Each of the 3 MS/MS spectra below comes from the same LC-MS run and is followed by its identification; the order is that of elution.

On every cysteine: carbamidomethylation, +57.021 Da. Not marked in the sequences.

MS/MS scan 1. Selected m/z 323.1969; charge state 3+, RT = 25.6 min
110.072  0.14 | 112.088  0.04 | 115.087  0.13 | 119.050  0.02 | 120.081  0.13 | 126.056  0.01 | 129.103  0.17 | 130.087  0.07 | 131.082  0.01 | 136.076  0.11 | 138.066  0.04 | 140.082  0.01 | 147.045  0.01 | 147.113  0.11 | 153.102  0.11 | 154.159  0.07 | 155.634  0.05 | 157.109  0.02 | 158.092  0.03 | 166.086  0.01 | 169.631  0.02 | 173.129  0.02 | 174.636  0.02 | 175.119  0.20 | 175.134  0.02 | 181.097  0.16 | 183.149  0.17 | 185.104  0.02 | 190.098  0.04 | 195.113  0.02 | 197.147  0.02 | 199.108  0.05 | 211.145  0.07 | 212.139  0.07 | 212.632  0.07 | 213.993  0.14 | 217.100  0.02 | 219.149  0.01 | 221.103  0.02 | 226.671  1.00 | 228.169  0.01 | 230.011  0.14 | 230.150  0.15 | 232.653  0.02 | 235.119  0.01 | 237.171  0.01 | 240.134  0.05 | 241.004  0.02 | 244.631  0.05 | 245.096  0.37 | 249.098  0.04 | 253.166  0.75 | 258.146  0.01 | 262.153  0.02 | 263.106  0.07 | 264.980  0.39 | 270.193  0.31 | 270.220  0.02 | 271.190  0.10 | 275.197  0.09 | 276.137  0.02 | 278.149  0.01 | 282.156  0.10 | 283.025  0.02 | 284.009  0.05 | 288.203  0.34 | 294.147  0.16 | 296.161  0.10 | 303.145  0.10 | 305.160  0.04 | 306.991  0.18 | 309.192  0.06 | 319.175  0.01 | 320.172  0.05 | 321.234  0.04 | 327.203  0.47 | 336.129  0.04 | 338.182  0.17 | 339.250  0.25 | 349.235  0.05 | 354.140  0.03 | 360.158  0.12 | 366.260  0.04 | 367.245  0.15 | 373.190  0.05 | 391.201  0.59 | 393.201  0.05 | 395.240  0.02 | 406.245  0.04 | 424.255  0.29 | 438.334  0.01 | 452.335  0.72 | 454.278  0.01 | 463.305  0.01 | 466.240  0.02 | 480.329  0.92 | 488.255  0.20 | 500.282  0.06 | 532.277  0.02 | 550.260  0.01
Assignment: IRPLPPM[Oxidation]K [very strong, 99%]
Organism: Homo sapiens
Observed mass: 966.569 Da
Peak labels: 112.088 is imm. R-NH3, 129.103 is y1-H2O, 130.087 is y1-NH3, 147.113 is y1, 175.119 is b3-H2O²⁺, 212.632 is y4-CH4SO²⁺, 230.150 is y2-CH4SO, 244.631 is y4²⁺, 253.166 is b2-NH3, 270.193 is b2, 276.137 is y2-H2O, 294.147 is y2, 327.203 is y3-CH4SO, 339.250 is a3, 349.235 is b3-H2O, 367.245 is b3, 373.190 is y3-H2O, 391.201 is y3, 424.255 is y4-CH4SO, 452.335 is a4, 463.305 is b4-NH3, 480.329 is b4, 488.255 is y4

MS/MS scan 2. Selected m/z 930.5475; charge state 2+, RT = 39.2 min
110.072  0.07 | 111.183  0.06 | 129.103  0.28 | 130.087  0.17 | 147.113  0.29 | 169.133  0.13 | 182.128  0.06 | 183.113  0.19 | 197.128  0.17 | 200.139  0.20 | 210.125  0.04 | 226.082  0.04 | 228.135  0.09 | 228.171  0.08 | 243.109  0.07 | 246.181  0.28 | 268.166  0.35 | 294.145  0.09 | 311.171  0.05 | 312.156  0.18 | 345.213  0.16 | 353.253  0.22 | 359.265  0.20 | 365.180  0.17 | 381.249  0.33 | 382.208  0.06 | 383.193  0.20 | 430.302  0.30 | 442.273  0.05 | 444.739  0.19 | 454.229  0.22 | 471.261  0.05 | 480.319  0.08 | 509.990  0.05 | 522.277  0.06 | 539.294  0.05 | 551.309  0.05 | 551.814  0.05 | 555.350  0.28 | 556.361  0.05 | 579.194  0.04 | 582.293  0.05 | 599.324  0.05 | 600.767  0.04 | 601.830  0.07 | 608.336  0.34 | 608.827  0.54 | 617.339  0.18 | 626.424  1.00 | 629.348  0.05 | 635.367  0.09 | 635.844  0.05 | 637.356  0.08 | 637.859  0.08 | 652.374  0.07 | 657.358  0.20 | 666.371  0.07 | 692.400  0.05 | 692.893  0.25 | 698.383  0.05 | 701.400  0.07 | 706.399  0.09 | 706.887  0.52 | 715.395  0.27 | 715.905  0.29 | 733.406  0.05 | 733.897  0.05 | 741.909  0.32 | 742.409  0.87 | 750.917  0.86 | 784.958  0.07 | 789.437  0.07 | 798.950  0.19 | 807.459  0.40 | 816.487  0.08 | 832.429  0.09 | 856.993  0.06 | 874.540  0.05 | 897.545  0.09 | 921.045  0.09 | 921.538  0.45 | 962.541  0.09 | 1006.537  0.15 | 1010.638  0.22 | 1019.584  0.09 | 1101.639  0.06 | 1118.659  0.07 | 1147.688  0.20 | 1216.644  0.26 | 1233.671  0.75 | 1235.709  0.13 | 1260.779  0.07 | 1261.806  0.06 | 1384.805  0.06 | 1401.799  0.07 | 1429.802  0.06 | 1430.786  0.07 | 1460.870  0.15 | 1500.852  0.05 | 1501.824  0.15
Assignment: QVTAAQLHLRDPVAIVK at M+1 [strong, 90%]
Organism: Homo sapiens
Observed mass: 1859.080 Da (M+1 peak)
Peak labels: 110.072 is imm. H, 129.103 is y1-H2O, 130.087 is y1-NH3, 147.113 is y1, 169.133 is internal-PV-CO, 197.128 is internal-PV, 200.139 is a2, 210.125 is b2-H2O, 228.135 is b2, 228.171 is y2-H2O, 246.181 is y2, 268.166 is internal-PVA, 311.171 is b3-H2O, 312.156 is b3-NH3, 359.265 is y3, 381.249 is internal-PVAI, 382.208 is b4-H2O, 383.193 is b4-NH3, 430.302 is y4, 454.229 is b5-NH3, 471.261 is b5, 480.319 is internal-PVAIV, 522.277 is internal-HLRD, 551.309 is b10-NH3²⁺, 551.814 is b10-NH3²⁺ M+1, 582.293 is b6-NH3, 608.336 is b11-H2O²⁺, 608.827 is b11-NH3²⁺, 617.339 is b11²⁺, 626.424 is y6, 657.358 is b12-NH3²⁺, 706.399 is b13-H2O²⁺, 706.887 is b13-NH3²⁺, 715.395 is b13²⁺, 741.909 is b14-H2O²⁺, 742.409 is b14-NH3²⁺, 750.917 is b14²⁺, 798.950 is b15-NH3²⁺, 807.459 is b15²⁺, 816.487 is y15²⁺, 832.429 is b8-NH3, 856.993 is b16²⁺, 897.545 is y8, 921.045 is p-H2O²⁺, 921.538 is p-NH3²⁺, 962.541 is b9, 1010.638 is y9, 1147.688 is y10, 1216.644 is b11-NH3, 1233.671 is b11, 1260.779 is y11, 1401.799 is a13, 1429.802 is b13

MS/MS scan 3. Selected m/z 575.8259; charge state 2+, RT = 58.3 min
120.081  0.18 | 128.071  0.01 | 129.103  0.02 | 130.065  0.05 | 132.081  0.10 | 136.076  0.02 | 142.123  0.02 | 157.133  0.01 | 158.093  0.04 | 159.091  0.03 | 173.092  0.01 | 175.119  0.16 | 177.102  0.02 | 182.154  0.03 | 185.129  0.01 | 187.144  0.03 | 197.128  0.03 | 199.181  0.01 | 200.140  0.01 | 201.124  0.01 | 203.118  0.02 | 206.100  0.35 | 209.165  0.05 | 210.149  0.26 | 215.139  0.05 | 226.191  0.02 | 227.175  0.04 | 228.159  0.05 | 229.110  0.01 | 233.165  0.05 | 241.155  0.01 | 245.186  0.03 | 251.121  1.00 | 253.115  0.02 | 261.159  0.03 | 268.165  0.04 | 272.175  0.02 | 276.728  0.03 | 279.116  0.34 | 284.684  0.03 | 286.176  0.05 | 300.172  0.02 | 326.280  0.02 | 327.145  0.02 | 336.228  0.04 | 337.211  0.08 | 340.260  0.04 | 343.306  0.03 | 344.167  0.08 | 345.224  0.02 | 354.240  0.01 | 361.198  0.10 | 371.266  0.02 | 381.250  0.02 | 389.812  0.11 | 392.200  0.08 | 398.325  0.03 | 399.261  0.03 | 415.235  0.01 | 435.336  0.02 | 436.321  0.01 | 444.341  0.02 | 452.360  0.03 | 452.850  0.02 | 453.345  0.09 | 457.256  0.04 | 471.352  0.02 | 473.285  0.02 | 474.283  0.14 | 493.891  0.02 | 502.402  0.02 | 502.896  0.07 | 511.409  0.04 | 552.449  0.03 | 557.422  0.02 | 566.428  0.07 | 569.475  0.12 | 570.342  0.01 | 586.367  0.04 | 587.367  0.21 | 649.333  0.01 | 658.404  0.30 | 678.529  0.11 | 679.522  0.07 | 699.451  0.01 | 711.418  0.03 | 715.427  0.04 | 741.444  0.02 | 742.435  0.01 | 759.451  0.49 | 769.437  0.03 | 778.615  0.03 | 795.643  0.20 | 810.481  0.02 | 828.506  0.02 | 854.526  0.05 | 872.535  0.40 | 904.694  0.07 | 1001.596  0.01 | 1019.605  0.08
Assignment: MFLTALLWR [very strong, 99%]
Organism: Homo sapiens
Observed mass: 1149.637 Da
Peak labels: 120.081 is imm. F, 157.133 is internal-AL-CO, 158.093 is y1-NH3, 159.091 is imm. W, 173.092 is internal-TA, 175.119 is y1, 185.129 is internal-AL, 187.144 is internal-LT-CO, 197.128 is internal-LT-H2O, 199.181 is internal-LL-CO, 215.139 is internal-LT, 227.175 is internal-LL, 233.165 is internal-FL-CO, 251.121 is a2, 261.159 is internal-FL, 268.165 is internal-LTA-H2O, 272.175 is internal-LW-CO, 279.116 is b2, 286.176 is internal-LTA, 300.172 is internal-LW, 361.198 is y2, 392.200 is b3, 399.261 is internal-LTAL, 457.256 is y3-NH3, 474.283 is y3, 570.342 is y4-NH3, 587.367 is y4, 658.404 is y5, 741.444 is y6-H2O, 759.451 is y6, 854.526 is y7-H2O, 872.535 is y7, 1001.596 is y8-H2O, 1019.605 is y8

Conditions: Source organism: Homo sapiens. Digestion enzyme: trypsin. MS/MS fragmentation: HCD.